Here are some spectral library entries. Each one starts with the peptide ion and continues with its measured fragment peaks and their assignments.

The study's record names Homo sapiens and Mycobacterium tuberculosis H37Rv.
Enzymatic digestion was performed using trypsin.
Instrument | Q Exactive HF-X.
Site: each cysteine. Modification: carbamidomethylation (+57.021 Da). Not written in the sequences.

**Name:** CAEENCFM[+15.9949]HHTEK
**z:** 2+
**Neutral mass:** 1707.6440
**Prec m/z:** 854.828
- 113.071;107
- 129.103;999 [y1-H2O]
- 130.086;72 [y1-NH3]
- 133.043;148 [a1]
- 141.066;130
- 147.113;190 [y1]
- 175.119;310
- 187.053;71
- 204.081;561 [a2]
- 216.135;104
- 232.075;487 [b2]
- 258.146;74 [y2-H2O]
- 276.156;93 [y2]
- 327.167;73
- 361.118;475 [b3]
- 377.204;294 [y3]
- 490.161;120 [b4]
- 514.263;226 [y4]
- 617.289;69
- 651.322;215 [y5]
- 692.293;119
- 698.360;70
- 707.298;73
- 708.644;67
- 708.980;70
- 730.289;69 [y11-H2O^2+]
- 734.364;68 [y6-CH4SO]
- 734.993;93
- 739.795;70
- 740.996;822
- 741.332;274
- 783.694;67
- 798.356;75 [y6]
- 812.031;175
- 812.364;131
- 812.698;67
- 813.828;91
- 814.324;192
- 822.832;286 [precursor-CH4SO^2+]
- 823.330;342 [precursor-CH4SO^2+ isotope]
- 843.712;125
- 845.823;105 [precursor-H2O^2+]
- 846.323;186 [precursor-NH3^2+]
- 848.723;104
- 849.056;105
- 849.356;81
- 849.712;334
- 850.049;162
- 920.371;127
- 945.427;72 [y7]
- 956.425;123
- 1023.937;114
- 1037.939;148
- 1041.456;129 [y8-CH4SO]
- 1062.461;456
- 1101.984;154
- 1105.454;89 [y8]
- 1110.989;891
- 1119.474;145
- 1155.505;129 [y9-CH4SO]
- 1169.020;79
- 1217.542;205
- 1219.500;130 [y9]
- 1413.579;101 [y11-CH4SO]
$$$$
Estimated confidence: firm, 99%

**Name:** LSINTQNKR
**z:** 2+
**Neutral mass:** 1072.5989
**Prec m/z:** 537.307
- 102.055;107
- 110.072;179
- 129.102;335
- 130.086;234
- 147.113;300
- 152.082;47
- 166.061;80
- 167.093;86
- 173.129;110 [a2]
- 175.119;76 [y1]
- 179.093;60
- 180.077;32
- 195.088;86
- 197.103;227
- 201.087;24
- 201.123;96 [b2]
- 207.088;74
- 208.072;221
- 225.098;999
- 229.118;26
- 240.134;78
- 246.127;81
- 258.145;207
- 274.122;87
- 276.109;35
- 276.155;142
- 294.120;29
- 296.197;24 [b3-H2O]
- 298.097;29
- 300.155;38
- 314.171;31
- 345.159;63
- 367.118;32
- 375.224;125
- 380.707;50 [y6^2+]
- 385.129;229
- 407.204;34
- 437.249;83 [y7^2+]
- 474.202;132
- 480.766;118 [y8^2+]
- 486.256;26
- 493.243;124
- 498.214;70
- 504.267;51
- 510.737;27
- 528.301;25 [precursor-H2O^2+]
- 528.798;28 [precursor-NH3^2+]
- 545.316;38 [y4]
- 569.250;71
- 573.270;36
- 575.304;159
- 617.290;89
- 646.363;97 [y5]
- 688.388;137
- 698.293;193
- 710.329;27
- 742.399;25 [y6-H2O]
- 743.382;60 [y6-NH3]
- 760.407;230 [y6]
- 797.361;71
- 831.393;36
- 848.419;445
- 873.490;82 [y7]
- 960.522;78 [y8]
$$$$
Estimated confidence: firm, 99%